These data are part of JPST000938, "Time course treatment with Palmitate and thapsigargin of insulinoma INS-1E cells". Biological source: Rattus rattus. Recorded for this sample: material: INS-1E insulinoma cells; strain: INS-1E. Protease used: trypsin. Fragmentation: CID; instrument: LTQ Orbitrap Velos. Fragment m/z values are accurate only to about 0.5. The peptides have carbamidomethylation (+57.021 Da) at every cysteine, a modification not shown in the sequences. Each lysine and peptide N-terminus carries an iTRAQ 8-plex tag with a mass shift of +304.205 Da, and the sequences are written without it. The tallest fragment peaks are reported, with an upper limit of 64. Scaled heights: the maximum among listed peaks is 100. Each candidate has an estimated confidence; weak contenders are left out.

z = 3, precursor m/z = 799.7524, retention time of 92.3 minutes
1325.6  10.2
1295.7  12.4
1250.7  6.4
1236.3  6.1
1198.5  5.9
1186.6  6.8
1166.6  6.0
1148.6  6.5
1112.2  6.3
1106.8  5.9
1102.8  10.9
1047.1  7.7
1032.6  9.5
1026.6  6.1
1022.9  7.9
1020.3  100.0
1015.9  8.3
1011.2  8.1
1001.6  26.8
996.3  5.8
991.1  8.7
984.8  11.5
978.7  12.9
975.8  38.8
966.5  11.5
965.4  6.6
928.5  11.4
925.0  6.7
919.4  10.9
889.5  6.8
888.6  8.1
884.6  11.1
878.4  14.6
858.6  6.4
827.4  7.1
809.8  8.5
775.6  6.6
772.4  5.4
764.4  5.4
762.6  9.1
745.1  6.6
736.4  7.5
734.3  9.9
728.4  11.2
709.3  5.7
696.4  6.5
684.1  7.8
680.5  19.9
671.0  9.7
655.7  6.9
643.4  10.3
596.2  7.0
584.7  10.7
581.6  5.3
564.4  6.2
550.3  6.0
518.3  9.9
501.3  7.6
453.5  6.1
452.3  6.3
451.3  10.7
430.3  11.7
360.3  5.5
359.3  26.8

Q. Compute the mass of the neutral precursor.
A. In daltons, 2396.235, from (m/z − 1.00728) × 3.

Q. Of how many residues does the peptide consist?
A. 19 residues long.

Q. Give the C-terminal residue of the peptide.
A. R, arginine.

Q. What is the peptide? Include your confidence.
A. AAAPCIIFFDELDSLAPSR (confident)

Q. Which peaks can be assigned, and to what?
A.
* 359.3 = y(3)
* 430.3 = y(4)
* 858.6 = y(8)
* 518.3 = b(3)
* 775.6 = b(5)
* 888.6 = b(6)
* 1001.6 = b(7)
* 1148.6 = b(8)
* 1295.7 = b(9)
* 884.6 = b(13)(2+)
* 928.5 = b(14)(2+)
* 984.8 = b(15)(2+)
* 1020.3 = b(16)(2+)
* 1112.2 = b(18)(2+)
* 728.4 = y(7)-NH3
* 1011.2 = b(16)-H2O(2+)
* 975.8 = y(17)(2+) or b(15)-H2O(2+)
* 360.3 = y(3) isotope

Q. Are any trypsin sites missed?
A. The peptide contains none.

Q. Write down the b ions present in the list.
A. b3, b5, b6, b7, b8, b9, b13, b14, b15, b16 and b18.